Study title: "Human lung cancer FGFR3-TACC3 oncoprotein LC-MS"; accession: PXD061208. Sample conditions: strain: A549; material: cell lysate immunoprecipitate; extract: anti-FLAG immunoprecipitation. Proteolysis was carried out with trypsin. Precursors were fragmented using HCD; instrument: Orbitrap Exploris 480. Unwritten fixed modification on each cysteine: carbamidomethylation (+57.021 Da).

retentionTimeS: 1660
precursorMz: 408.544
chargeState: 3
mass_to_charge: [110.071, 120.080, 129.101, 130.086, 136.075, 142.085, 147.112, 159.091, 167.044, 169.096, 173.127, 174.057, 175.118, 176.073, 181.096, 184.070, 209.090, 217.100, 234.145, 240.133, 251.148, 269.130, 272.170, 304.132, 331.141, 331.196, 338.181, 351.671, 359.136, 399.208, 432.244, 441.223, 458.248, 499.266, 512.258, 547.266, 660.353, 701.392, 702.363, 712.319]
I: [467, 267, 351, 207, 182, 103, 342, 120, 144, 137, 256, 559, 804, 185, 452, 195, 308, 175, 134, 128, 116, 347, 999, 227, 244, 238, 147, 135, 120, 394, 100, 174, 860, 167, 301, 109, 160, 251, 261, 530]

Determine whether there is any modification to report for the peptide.
None.

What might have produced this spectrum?
EPSLHLDTPSK - very strong

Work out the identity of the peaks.
* 147.112 = y1+
* 234.145 = y2+
* 331.196 = y3+
* 432.244 = y4+
* 547.266 = y5+
* 660.353 = y6+
* 399.208 = y7++
* 499.266 = y9++
* 129.101 = y1-H2O+
* 130.086 = y1-NH3+
* 209.090 = b2-H2O+
* 338.181 = internal SLH
* 110.071 = imm(H)

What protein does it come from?
DNA topoisomerase 2-binding protein 1 (TOPBP1, Q92547), residues 815 to 825.